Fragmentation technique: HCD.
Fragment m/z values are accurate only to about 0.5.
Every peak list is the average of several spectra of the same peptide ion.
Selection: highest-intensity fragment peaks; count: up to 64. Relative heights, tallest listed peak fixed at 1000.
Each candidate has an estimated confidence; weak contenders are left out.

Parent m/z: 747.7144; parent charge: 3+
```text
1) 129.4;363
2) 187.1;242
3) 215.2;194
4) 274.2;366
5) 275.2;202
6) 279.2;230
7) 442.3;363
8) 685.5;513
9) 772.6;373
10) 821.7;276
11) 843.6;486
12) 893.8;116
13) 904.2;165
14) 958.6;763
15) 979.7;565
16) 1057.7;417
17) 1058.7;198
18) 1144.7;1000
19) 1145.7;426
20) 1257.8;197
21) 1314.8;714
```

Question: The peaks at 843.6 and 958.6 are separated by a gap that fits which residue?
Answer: The spacing comes out at 115.0. That corresponds to aspartate (D), residue mass 115.0.

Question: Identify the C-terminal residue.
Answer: It is lysine (K).

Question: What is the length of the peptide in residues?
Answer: A total of 21 residues.

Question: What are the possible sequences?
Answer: DSAYYDVLGLSVDASPAEIKK
Est. probability: 0.98

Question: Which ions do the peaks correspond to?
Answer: [(685.5, "y_6+"), (772.6, "y_7+"), (843.6, "y_8+"), (958.6, "y_9+"), (1057.7, "y_10+"), (1144.7, "y_11+"), (1257.8, "y_12+"), (1314.8, "y_13+"), (821.7, "y_16++"), (274.2, "b_3+"), (1058.7, "y_10+ 13C"), (1145.7, "y_11+ 13C")]